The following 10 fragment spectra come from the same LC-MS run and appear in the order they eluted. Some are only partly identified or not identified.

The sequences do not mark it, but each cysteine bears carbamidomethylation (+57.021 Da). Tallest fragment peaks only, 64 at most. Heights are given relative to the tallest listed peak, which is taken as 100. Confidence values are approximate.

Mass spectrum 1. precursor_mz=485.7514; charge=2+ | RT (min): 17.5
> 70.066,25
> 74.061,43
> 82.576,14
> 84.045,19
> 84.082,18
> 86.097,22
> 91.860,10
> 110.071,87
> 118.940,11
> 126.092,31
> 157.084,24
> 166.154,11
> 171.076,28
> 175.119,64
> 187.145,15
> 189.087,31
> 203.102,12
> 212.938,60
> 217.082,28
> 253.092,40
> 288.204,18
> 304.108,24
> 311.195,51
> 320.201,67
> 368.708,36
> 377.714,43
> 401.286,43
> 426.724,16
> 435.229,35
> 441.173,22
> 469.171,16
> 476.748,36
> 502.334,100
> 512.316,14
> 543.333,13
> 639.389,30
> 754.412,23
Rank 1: TDDHTLIR
Confidence in the match: secure, 99%
Mods: none
Formula: C40H67N13O15
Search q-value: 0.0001
Protein: Annexin A5 (ANXA5, P08758)
Fragment annotation:
502.33 y4+
110.07 Imm-H
320.20 y5++
175.12 y1+
311.20 y5-H2O++
377.71 y6++
74.06 a1+
401.29 y3+
253.09 int(DH)
476.75 precursor-H2O++
368.71 y6-H2O++
435.23 y7++
189.09 a2+
639.39 y5+
217.08 b2+
754.41 y6+
441.17 a4+
86.10 Imm-L/I
288.20 y2+
469.17 b4+

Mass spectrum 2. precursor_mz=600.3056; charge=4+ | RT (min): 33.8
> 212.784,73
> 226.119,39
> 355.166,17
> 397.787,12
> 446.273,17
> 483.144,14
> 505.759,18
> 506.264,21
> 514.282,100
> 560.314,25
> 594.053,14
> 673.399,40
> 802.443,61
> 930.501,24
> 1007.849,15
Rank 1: YIEAHGTGTK[Acetyl]VGDPQELNGITR
Confidence in the match: probable, 90%
Mods: acetylation on K10
Formula: C103H164N30O36
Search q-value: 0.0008
Protein: Fatty acid synthase (FASN, P49327)
Fragment annotation:
514.28 y9++
802.44 y7+
673.40 y6+
226.12 int(PQ)
560.31 y5+
930.50 y8+
446.27 y4+

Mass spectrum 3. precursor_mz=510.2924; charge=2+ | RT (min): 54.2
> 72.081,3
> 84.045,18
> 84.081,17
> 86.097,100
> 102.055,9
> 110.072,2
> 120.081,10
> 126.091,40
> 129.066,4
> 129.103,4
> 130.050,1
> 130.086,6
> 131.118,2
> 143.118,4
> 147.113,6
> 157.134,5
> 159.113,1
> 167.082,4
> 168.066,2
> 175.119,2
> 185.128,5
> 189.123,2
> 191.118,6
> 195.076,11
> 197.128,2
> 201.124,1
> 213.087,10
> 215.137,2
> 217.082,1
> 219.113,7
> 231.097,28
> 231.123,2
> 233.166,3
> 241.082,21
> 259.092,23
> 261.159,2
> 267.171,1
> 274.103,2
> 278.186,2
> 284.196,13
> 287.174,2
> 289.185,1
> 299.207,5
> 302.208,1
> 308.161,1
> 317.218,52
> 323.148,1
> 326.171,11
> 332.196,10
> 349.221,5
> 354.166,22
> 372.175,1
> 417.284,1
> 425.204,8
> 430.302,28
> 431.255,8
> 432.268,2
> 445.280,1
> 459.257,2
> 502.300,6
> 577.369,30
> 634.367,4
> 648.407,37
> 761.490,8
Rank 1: EEIAFLK[Acetyl]K
Confidence in the match: secure, 99%
Mods: acetylation on K7
Formula: C48H78N10O14
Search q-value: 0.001
Fragment annotation:
86.10 Imm-L/I
317.22 y2+
126.09 Imm-K(ac)-NH3
648.41 y5+
577.37 y4+
430.30 y3+
231.10 a2+
259.09 b2+
354.17 b3-H2O+
241.08 b2-H2O+
84.05 Imm-E-H2O
84.08 Imm-K-NH3
284.20 int(LK[Acetyl])
120.08 Imm-F
332.20 int(IAF)
102.06 a1+
761.49 y6+
425.20 b4-H2O+
219.11 int(AF)
147.11 y1+
502.30 int(AFLK[Acetyl])
130.09 y1-NH3+
191.12 int(AF-CO)
299.21 y2-H2O+
157.13 int(IA-CO)
185.13 int(IA)
143.12 Imm-K(ac)
129.10 y1-H2O+
233.17 int(FL-CO)
261.16 int(FL)
445.28 int(IAFL)
372.18 b3+
289.19 y4++

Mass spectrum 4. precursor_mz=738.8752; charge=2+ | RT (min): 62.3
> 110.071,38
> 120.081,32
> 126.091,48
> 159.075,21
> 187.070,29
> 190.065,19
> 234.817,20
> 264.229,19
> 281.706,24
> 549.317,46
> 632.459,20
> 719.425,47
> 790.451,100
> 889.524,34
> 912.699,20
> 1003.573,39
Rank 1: GETDANVAK[Acetyl]FLNR
Confidence in the match: secure, 99%
Mods: acetylation on K9
Formula: C63H101N19O22
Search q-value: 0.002
Protein: Corrinoid adenosyltransferase MMAB (MMAB, Q96EY8)
Fragment annotation:
790.45 y6+
126.09 Imm-K(ac)-NH3
719.43 y5+
549.32 y4+
1003.57 y8+
889.52 y7+
120.08 Imm-F
187.07 b2+
159.08 a2+

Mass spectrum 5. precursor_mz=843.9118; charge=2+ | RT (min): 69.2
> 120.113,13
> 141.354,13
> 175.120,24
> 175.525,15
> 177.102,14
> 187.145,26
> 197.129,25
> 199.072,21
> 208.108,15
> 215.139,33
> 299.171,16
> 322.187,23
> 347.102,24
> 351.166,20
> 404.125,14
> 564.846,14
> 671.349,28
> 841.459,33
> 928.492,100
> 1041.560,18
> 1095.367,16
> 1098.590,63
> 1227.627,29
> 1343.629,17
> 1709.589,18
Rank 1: ELGCEGISK[Acetyl]SYVFR
Confidence in the match: secure, 99%
Mods: acetylation on K9
Formula: C74H115N19O24S
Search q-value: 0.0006
Protein: Protein transport protein Sec23A (SEC23A, Q15436)
Fragment annotation:
928.49 y7+
1098.59 y9+
841.46 y6+
215.14 a2+
1227.63 y10+
671.35 y5+
175.12 y1+
347.10 int(GCE)
322.19 y2+
1041.56 y8+
404.13 int(GCEG)

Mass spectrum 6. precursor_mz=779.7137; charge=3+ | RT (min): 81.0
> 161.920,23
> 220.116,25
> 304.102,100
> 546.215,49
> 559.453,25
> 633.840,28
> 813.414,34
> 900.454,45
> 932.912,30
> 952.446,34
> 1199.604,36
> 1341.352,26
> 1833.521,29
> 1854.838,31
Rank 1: TLHDQGTAQWADLSSQFYLR
Confidence in the match: uncertain, 60%
Next best: anything else (uncertain, 40%)
Fragment annotation:
900.45 y7+
1199.60 y10+
813.41 y6+
952.45 b9+

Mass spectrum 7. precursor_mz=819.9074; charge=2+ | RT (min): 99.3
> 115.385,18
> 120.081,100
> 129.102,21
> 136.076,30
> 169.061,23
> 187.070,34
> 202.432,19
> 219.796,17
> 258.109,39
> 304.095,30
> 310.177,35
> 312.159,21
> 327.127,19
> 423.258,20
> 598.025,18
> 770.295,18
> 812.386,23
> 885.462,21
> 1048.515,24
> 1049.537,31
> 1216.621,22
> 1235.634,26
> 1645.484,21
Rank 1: EGAFSVYSDFLLYK
Confidence in the match: probable, 90%
Mods: none
Formula: C79H111N15O23
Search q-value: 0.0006
Protein: Cathepsin B (CTSB, P07858)
Fragment annotation:
120.08 Imm-F
258.11 b3+
310.18 y2+
187.07 b2+
136.08 Imm-Y
1048.52 y8+
169.06 b2-H2O+
1216.62 y10-H2O+
129.10 y1-H2O+
885.46 y7+
423.26 y3+

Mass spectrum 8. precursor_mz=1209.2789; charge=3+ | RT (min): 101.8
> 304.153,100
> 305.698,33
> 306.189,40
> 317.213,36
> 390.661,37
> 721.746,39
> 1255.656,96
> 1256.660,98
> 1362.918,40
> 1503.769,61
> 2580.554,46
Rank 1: VYATILNAGTNTDGFK[Acetyl]EQGVTFPSGDIQEQLIR isolated at M+1
Confidence in the match: uncertain, 60%
Next best: anything else (uncertain, 40%)
Fragment annotation:
1256.66 y11+ iso1
1255.66 y11+
1503.77 y13+

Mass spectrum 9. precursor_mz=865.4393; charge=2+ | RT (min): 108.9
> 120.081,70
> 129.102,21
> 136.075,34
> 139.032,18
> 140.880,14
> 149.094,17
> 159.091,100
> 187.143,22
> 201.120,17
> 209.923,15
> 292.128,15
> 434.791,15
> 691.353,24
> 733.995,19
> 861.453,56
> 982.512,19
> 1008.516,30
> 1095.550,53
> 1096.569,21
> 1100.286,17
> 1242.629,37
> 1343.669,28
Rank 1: SLWTFSFGLGAFSGPR
Confidence in the match: probable, 90%
Mods: none
Formula: C83H116N20O21
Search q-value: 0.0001
Protein: Amine oxidase [copper-containing] 3 (AOC3, Q16853)
Fragment annotation:
159.09 Imm-W
120.08 Imm-F
861.45 y9+
1095.55 y11+
1242.63 y12+
1008.52 y10+
1343.67 y13+
691.35 y7+
201.12 b2+
292.13 int(SFG)

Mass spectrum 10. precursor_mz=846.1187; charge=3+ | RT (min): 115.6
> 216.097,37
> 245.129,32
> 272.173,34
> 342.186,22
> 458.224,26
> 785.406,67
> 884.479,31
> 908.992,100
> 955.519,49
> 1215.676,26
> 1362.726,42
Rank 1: NTLEVYPPFLFFLAVGGVYHPR
Confidence in the match: probable, 90%
Mods: none
Formula: C125H178N28O29
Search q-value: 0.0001
Protein: Glutathione S-transferase 3, mitochondrial (MGST3, O14880)
Fragment annotation:
908.99 y16++
785.41 y7+
955.52 y9+
1362.73 y12+
216.10 b2+
272.17 y2+
245.13 int(PF)
884.48 y8+
1215.68 y11+
458.22 b4+

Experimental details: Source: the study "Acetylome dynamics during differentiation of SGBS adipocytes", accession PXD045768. Source species: Homo sapiens. Sample conditions: strain: SGBS; material: differentiating adipocytes (cells); treatment: adipogenic differentiation; extract: acetyl-lysine immunoaffinity enriched peptides. Proteolytic enzyme: trypsin. Spectra from Q Exactive HF.